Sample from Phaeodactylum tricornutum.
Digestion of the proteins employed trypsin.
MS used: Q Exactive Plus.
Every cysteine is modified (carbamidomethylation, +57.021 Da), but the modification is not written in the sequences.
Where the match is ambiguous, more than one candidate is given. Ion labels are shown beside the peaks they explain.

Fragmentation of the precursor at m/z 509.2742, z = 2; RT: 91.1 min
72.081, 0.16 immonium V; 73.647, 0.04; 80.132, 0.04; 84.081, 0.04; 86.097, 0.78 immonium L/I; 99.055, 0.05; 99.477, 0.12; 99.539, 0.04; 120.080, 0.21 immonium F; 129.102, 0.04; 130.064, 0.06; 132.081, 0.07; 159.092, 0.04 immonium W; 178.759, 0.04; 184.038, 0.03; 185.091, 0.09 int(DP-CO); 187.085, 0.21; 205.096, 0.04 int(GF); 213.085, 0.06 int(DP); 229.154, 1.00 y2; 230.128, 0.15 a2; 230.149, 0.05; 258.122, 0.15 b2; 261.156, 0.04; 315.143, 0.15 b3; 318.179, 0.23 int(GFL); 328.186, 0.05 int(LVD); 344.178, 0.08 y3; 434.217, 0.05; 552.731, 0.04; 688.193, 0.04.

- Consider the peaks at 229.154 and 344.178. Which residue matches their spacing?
  A gap of 115.024 fits aspartate (D), residue mass 115.027.

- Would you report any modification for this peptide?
  Nope.

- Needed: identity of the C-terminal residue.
  L/I, leucine or isoleucine.

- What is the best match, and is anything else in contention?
  AWGFLVDPL, 98%